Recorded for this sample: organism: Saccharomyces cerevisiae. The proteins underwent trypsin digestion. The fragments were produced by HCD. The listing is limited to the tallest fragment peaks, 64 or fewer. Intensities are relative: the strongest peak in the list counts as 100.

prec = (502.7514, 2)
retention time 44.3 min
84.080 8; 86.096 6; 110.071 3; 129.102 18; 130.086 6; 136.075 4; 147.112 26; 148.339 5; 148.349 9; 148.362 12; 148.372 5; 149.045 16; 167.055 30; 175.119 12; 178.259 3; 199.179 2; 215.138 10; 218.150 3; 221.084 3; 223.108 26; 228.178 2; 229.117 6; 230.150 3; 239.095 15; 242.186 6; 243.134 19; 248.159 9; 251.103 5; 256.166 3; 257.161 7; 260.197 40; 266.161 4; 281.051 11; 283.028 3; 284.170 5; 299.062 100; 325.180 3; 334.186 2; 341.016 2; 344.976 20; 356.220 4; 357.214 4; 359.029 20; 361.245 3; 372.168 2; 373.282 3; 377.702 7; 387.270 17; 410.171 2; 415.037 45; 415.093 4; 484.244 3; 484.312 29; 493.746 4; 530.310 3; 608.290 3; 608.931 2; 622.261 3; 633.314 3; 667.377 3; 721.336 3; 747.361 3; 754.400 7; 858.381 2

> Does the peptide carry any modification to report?
No, none.

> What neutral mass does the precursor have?
1003.488 Da, obtained as 2 × (m/z − 1.00728).

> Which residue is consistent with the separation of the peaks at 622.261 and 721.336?
Difference 99.075, in line with valine (V) (residue mass 99.068).

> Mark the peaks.
  147.112 y1
  284.170 y2
  530.310 y4
  667.377 y5
  334.186 y5++
  754.400 y6
  377.702 y6++
  251.103 b2
  622.261 b5
  721.336 b6
  858.381 b7
  129.102 y1-H2O
  130.086 y1-NH3
  266.161 y2-H2O
  223.108 a2
  493.746 precursor-H2O++
  84.080 K-NH3 immonium
  110.071 H immonium
  136.075 Y immonium

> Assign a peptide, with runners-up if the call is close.
SYSHFVHK
Assignment confidence: very strong, 99%

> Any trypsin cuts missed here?
Missed sites: 0.

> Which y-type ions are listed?
y1, y2, y4, y5 and y6.

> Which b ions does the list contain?
b2, b5, b6 and b7.